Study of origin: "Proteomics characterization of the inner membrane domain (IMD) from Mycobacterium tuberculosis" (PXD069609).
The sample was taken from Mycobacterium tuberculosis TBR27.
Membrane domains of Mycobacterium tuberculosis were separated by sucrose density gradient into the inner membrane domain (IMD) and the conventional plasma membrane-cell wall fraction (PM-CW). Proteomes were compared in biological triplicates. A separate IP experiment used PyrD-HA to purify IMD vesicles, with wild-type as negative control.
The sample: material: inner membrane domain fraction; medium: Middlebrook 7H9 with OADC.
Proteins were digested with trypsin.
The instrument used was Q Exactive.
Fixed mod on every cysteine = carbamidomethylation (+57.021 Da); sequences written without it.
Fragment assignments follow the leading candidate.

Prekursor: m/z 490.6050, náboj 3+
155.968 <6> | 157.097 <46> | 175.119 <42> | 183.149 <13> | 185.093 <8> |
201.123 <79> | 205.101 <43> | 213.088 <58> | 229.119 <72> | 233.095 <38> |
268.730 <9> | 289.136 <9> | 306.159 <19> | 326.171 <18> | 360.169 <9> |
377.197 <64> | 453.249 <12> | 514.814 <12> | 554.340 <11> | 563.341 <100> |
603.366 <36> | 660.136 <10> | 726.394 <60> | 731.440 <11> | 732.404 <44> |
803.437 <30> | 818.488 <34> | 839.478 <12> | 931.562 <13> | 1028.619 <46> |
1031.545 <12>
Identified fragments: y1 (175.119) | y2 (306.159) | y3 (377.197) | y5 (603.366) | y6 (732.404) | y7 (803.437) | y9 (1031.545) | b2 (229.119) | y2-NH3 (289.136) | y3-NH3 (360.169) | a2 (201.123) | PD-CO internal (185.093) | PD internal (213.088) | IPD internal (326.171)
Top candidate: DLIPDLAELLAMR
Match confidence: near certain, 99%
PTMs: none
Elemental formula: C65H112N16O20S
Error: -1.9 ppm
Intensity explained: 51%
Bond coverage: 8 of 12
Source protein: Phenolphthiocerol/phthiocerol polyketide synthase subunit A (ppsA, P9WQE7)
Protein's organism: Mycobacterium tuberculosis
Measured neutral mass: 1468.793 Da